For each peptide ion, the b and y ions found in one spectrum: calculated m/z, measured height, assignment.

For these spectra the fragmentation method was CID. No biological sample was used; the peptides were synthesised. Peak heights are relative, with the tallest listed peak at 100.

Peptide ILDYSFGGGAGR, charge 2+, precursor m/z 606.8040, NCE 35
mz 227.175 intens 18.0 "b2"
mz 232.140 intens 5.0 "y2"
mz 237.625 intens 2.0 "y6++"
mz 303.178 intens 3.0 "y3"
mz 342.202 intens 25.0 "b3"
mz 360.199 intens 9.0 "y4"
mz 417.220 intens 18.0 "y5"
mz 436.206 intens 2.0 "y9++"
mz 474.242 intens 50.0 "y6"
mz 493.720 intens 12.0 "y10++"
mz 505.266 intens 18.0 "b4"
mz 550.262 intens 14.0 "y11++"
mz 592.298 intens 25.0 "b5"
mz 621.310 intens 50.0 "y7"
mz 708.342 intens 62.0 "y8"
mz 739.366 intens 16.0 "b6"
mz 796.388 intens 9.0 "b7"
mz 853.409 intens 7.0 "b8"
mz 871.406 intens 31.0 "y9"
mz 910.430 intens 2.0 "b9"
mz 981.468 intens 7.0 "b10"
mz 986.433 intens 100.0 "y10"
mz 1038.489 intens 2.0 "b11"
mz 1099.517 intens 7.0 "y11"

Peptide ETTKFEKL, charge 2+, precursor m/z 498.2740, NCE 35
mz 230.624 intens 7.0 "b4++"
mz 231.098 intens 48.0 "b2"
mz 260.197 intens 14.0 "y2"
mz 332.145 intens 6.0 "b3"
mz 368.679 intens 1.0 "b6++"
mz 383.229 intens 48.0 "y6++"
mz 389.239 intens 5.0 "y3"
mz 432.727 intens 36.0 "b7++"
mz 433.753 intens 11.0 "y7++"
mz 460.240 intens 5.0 "b4"
mz 536.308 intens 22.0 "y4"
mz 607.309 intens 6.0 "b5"
mz 664.403 intens 15.0 "y5"
mz 736.351 intens 26.0 "b6"
mz 765.451 intens 100.0 "y6"
mz 864.446 intens 10.0 "b7"

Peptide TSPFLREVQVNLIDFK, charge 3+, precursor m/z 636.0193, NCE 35
mz 294.181 intens 6.7 "y2"
mz 465.756 intens 3.3 "b8++"
mz 522.292 intens 6.7 "y4"
mz 529.785 intens 3.3 "b9++"
mz 579.319 intens 6.7 "b10++"
mz 692.883 intens 6.7 "b12++"
mz 749.419 intens 10.0 "y6"
mz 806.938 intens 10.0 "b14++"
mz 810.959 intens 6.7 "y13++"
mz 848.488 intens 6.7 "y7"
mz 859.485 intens 100.0 "y14++"

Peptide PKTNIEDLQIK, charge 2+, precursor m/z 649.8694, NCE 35
mz 226.155 intens 30.0 "b2"
mz 260.197 intens 7.0 "y2"
mz 277.668 intens 1.0 "b5++"
mz 327.203 intens 5.0 "b3"
mz 388.255 intens 4.0 "y3"
mz 441.246 intens 3.0 "b4"
mz 501.340 intens 59.0 "y4"
mz 520.275 intens 5.0 "b9++"
mz 537.295 intens 5.0 "y9++"
mz 554.330 intens 20.0 "b5"
mz 576.817 intens 3.0 "b10++"
mz 601.343 intens 30.0 "y10++"
mz 616.366 intens 17.0 "y5"
mz 683.372 intens 9.0 "b6"
mz 745.409 intens 39.0 "y6"
mz 798.399 intens 43.0 "b7"
mz 858.493 intens 14.0 "y7"
mz 911.483 intens 10.0 "b8"
mz 972.536 intens 26.0 "y8"
mz 1039.542 intens 18.0 "b9"
mz 1073.584 intens 100.0 "y9"
mz 1152.626 intens 17.0 "b10"
mz 1201.679 intens 2.0 "y10"

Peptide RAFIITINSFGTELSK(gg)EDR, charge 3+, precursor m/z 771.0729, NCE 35
mz 244.653 intens 1.0 "b4++"
mz 290.146 intens 13.0 "y2"
mz 301.195 intens 1.0 "b5++"
mz 331.167 intens 2.0 "y4++"
mz 351.719 intens 3.0 "b6++"
mz 374.683 intens 5.0 "y5++"
mz 375.214 intens 8.0 "b3"
mz 408.261 intens 5.0 "b7++"
mz 419.188 intens 22.0 "y3"
mz 431.225 intens 9.0 "y6++"
mz 465.282 intens 5.0 "b8++"
mz 488.298 intens 18.0 "b4"
mz 495.746 intens 5.0 "y7++"
mz 508.798 intens 25.0 "b9++"
mz 546.270 intens 6.0 "y8++"
mz 574.781 intens 26.0 "y9++"
mz 582.332 intens 8.0 "b10++"
mz 601.382 intens 50.0 "b5"
mz 610.843 intens 9.0 "b11++"
mz 648.315 intens 27.0 "y10++"
mz 661.326 intens 47.0 "y4"
mz 691.831 intens 11.0 "y11++"
mz 702.430 intens 34.0 "b6"
mz 725.888 intens 17.0 "b13++"
mz 748.358 intens 100.0 "y5"
mz 782.430 intens 4.0 "b14++"
mz 805.394 intens 7.0 "y13++"
mz 815.514 intens 46.0 "b7"
mz 825.946 intens 7.0 "b15++"
mz 855.918 intens 8.0 "y14++"
mz 861.442 intens 58.0 "y6"
mz 912.460 intens 4.0 "y15++"
mz 929.557 intens 26.0 "b8"
mz 947.015 intens 10.0 "b16++"
mz 969.002 intens 2.0 "y16++"
mz 990.485 intens 31.0 "y7"
mz 1011.536 intens 16.0 "b17++"
mz 1016.589 intens 28.0 "b9"
mz 1042.537 intens 6.0 "y17++"
mz 1069.050 intens 25.0 "b18++"
mz 1078.055 intens 3.0 "y18++"
mz 1091.533 intens 10.0 "y8"
mz 1148.554 intens 44.0 "y9"
mz 1163.657 intens 26.0 "b10"
mz 1220.679 intens 8.0 "b11"
mz 1295.623 intens 9.0 "y10"
mz 1321.726 intens 6.0 "b12"
mz 1382.655 intens 4.0 "y11"
mz 1450.769 intens 6.0 "b13"
mz 1496.698 intens 3.0 "y12"
mz 1563.853 intens 2.0 "b14"

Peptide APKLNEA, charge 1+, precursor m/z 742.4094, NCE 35
mz 219.098 intens 1.0 "y2"
mz 297.192 intens 14.0 "b3"
mz 333.140 intens 2.0 "y3"
mz 410.276 intens 38.0 "b4"
mz 446.225 intens 1.0 "y4"
mz 524.319 intens 34.0 "b5"
mz 574.320 intens 91.0 "y5"
mz 653.362 intens 100.0 "b6"
mz 671.372 intens 25.0 "y6"

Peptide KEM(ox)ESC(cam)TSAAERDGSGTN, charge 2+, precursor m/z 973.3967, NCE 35
mz 435.183 intens 20.0 "y5"
mz 698.795 intens 6.7 "b12++"
mz 706.311 intens 46.7 "y7"
mz 706.789 intens 20.0 "y14++"
mz 756.309 intens 100.0 "b13++"
mz 781.286 intens 13.3 "b6"
mz 828.335 intens 26.7 "b15++"
mz 835.354 intens 26.7 "y8"
mz 882.333 intens 20.0 "b7"
mz 906.391 intens 53.3 "y9"
mz 907.370 intens 13.3 "b17++"
mz 909.349 intens 40.0 "y17++"
mz 977.428 intens 6.7 "y10"
mz 1040.402 intens 20.0 "b9"
mz 1064.460 intens 33.3 "y11"
mz 1111.439 intens 13.3 "b10"
mz 1165.508 intens 6.7 "y12"
mz 1240.482 intens 20.0 "b11"
mz 1325.539 intens 26.7 "y13"
mz 1396.583 intens 20.0 "b12"
mz 1412.571 intens 26.7 "y14"
mz 1511.610 intens 33.3 "b13"